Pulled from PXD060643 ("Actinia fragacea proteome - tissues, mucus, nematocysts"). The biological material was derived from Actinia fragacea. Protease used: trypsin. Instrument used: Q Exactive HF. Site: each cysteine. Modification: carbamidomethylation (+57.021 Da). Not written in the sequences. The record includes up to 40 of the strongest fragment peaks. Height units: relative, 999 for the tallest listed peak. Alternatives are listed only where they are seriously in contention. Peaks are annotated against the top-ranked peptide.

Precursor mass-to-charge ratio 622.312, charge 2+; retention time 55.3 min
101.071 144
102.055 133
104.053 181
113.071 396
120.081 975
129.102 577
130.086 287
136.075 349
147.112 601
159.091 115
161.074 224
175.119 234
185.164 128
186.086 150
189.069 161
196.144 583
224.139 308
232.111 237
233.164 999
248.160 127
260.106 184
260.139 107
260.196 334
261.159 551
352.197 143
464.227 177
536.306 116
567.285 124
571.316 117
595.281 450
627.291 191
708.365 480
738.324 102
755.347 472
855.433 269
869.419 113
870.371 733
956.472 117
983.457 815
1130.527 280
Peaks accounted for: y1 +R 175.119, y4 +MAS 464.227, y5 +Y 627.291, y6 +Q 755.347, y7 +D 870.371, y8 +I 983.457, y9 +F 1130.527, b2 +IF 261.159, y6-17 738.324, a2 233.164, Imm-Q 101.071, Imm-M 104.053, Imm-F 120.081, Imm-Y 136.075
Candidate sequences:
1. IFIDQYMASR	firm
Elemental formula: C56H86N14O16S | Calculated monoisotopic mass: 1242.6067 Da | Backbone bonds with an ion: 7 of 9 | Protein: Protein diaphanous homolog 2-like isoform X1 (LOC116294643, A0A6P8HZV1) | Protein positions: 983-992 | Neutral mass: 1242.609 Da | Order not shown by the fragments: M7-S9